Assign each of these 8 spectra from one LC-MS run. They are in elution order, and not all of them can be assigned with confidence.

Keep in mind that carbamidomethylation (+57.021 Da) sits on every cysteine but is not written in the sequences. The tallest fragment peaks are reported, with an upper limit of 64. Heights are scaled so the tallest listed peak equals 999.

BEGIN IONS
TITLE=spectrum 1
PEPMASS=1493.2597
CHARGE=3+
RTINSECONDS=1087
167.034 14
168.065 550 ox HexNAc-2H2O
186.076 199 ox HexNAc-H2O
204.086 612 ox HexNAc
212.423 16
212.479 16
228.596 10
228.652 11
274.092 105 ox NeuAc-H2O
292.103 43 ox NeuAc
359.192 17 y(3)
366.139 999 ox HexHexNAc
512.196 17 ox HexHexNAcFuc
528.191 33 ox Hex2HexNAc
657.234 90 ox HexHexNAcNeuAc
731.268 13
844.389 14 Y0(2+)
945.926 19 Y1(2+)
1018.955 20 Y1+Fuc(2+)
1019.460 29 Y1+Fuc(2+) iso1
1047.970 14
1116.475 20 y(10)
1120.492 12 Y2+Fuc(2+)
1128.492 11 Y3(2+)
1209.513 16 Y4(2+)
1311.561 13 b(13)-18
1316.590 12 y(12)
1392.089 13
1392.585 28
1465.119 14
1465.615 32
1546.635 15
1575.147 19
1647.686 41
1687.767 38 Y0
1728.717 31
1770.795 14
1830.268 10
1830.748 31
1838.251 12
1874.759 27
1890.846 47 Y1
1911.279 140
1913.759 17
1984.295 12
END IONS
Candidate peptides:
1. NASVSISHNSCTAPDK with an N-glycan of composition HexNAc6Hex7Fuc1NeuAc1 (+2789.999 Da) (unlocalised) | 90%
Measured neutral mass: 4476.757 Da

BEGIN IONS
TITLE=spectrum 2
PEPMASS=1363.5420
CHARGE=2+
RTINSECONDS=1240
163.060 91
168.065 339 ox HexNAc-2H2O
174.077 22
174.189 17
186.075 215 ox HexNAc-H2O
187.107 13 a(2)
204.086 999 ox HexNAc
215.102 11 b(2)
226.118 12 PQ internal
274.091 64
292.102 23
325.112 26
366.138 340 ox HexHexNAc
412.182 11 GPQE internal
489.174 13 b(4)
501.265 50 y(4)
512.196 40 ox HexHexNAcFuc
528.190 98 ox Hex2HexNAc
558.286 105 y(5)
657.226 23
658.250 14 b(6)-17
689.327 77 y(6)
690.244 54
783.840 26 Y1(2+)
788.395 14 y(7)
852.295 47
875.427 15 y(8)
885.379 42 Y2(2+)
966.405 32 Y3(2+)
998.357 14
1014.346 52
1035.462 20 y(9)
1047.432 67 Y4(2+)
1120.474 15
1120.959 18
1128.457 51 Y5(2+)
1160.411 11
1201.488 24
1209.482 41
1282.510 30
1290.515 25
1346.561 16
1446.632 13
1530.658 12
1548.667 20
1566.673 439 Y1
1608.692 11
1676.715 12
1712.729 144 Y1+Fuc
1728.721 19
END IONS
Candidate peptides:
1. DVNCSVMGPQEK plus an N-glycan near 1362 Da; its composition is open | 90%
Measured neutral mass: 2725.069 Da

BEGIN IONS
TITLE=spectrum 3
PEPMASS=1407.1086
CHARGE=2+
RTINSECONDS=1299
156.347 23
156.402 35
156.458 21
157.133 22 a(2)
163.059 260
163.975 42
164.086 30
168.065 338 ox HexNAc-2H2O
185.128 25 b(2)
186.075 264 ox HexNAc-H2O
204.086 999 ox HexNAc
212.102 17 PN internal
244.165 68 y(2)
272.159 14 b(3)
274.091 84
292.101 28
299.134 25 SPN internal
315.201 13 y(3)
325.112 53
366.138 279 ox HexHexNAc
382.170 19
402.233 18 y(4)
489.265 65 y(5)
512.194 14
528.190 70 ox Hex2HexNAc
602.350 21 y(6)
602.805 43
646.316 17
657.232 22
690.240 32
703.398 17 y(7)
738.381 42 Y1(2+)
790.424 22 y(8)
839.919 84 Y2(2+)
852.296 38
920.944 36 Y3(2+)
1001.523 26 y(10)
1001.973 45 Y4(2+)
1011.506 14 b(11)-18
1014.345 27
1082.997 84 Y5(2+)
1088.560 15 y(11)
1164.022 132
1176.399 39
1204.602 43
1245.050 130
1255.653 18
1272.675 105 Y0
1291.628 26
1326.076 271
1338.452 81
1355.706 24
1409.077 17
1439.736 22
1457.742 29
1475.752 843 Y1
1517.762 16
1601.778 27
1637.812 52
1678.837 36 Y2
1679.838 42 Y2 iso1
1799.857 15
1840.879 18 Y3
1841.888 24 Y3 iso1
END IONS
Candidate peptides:
1. ALSPNSTISSAPK with an N-glycan of about 1541 Da, composition not settled | 90%
Measured neutral mass: 2812.203 Da

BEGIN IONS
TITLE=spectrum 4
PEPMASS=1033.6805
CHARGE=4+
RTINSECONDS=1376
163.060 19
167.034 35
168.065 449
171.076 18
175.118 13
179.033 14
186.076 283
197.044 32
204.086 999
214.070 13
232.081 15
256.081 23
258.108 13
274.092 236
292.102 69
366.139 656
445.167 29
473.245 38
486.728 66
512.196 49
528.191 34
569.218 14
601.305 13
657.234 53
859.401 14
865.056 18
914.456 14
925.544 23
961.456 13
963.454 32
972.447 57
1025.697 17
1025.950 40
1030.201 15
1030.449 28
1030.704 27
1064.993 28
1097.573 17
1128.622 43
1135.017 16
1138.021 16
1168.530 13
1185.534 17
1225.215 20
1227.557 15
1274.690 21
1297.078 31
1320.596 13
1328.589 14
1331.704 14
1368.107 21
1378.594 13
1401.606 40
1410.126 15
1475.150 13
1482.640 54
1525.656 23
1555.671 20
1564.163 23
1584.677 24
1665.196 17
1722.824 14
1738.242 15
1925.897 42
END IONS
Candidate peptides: unassigned
Measured neutral mass: 4130.693 Da

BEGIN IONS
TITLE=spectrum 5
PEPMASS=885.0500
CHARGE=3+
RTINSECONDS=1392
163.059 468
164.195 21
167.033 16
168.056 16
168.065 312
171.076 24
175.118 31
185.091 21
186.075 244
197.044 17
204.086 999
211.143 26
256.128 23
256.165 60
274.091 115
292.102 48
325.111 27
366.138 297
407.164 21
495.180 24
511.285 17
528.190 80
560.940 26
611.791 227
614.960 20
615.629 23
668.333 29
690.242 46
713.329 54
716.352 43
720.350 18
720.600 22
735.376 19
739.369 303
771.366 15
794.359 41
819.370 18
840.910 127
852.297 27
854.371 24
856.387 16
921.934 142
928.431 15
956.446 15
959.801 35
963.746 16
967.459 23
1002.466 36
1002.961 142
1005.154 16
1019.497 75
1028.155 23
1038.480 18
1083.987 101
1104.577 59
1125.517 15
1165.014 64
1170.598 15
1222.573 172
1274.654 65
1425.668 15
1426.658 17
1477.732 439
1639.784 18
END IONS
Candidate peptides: unknown
Measured neutral mass: 2652.128 Da

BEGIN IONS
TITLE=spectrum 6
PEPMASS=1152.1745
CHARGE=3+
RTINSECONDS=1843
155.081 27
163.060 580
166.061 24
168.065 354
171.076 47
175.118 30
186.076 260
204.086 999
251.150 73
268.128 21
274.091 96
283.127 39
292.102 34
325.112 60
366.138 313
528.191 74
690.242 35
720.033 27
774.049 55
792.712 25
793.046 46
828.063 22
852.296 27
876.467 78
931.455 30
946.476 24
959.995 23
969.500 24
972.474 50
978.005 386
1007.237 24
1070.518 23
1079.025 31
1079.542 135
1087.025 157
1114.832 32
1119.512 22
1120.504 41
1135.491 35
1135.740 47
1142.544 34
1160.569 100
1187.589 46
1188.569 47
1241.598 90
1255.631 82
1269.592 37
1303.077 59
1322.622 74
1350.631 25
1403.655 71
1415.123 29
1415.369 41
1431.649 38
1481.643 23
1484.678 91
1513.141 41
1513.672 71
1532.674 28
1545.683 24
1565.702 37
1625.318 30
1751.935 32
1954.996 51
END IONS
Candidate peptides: unidentified
Measured neutral mass: 3453.502 Da

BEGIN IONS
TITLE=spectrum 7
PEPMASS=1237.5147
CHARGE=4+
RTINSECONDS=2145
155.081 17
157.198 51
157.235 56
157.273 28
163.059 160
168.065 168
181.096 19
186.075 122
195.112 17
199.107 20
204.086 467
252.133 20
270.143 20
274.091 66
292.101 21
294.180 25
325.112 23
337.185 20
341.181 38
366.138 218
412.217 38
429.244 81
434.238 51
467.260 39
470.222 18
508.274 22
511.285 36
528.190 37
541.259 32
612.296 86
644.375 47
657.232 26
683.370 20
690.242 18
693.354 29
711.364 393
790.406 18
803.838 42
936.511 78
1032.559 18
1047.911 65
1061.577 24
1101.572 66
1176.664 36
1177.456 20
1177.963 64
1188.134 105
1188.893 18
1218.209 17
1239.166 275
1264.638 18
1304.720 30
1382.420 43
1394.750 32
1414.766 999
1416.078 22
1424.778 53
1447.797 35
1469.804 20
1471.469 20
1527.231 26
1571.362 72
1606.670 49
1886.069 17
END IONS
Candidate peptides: no reliable match
Measured neutral mass: 4946.030 Da

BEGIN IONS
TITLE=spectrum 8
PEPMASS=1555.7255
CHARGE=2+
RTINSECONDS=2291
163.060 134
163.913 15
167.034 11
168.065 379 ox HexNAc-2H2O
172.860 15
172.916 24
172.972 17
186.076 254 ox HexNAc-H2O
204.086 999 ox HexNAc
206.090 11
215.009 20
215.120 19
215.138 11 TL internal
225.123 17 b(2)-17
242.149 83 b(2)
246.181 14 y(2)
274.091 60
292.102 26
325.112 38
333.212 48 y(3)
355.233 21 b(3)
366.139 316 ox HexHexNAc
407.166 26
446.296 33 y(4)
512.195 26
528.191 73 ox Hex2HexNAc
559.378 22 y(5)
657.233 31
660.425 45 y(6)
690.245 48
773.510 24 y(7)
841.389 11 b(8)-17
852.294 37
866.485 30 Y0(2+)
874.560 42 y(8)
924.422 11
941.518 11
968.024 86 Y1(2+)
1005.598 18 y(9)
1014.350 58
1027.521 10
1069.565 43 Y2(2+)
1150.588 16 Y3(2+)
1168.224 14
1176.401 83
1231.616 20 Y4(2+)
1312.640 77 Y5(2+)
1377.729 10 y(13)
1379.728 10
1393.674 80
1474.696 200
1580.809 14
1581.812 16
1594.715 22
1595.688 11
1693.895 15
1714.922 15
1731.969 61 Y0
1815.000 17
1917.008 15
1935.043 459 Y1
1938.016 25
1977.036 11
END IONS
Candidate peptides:
1. LQLSNGNMTLTLLSVK, glycosylated (about 1378 Da of glycan, composition uncertain) | 90%
Measured neutral mass: 3109.436 Da

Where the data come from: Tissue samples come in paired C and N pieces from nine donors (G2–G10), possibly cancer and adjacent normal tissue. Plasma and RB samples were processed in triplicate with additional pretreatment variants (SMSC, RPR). Enzyme used for proteolysis: trypsin. Frag. method: HCD.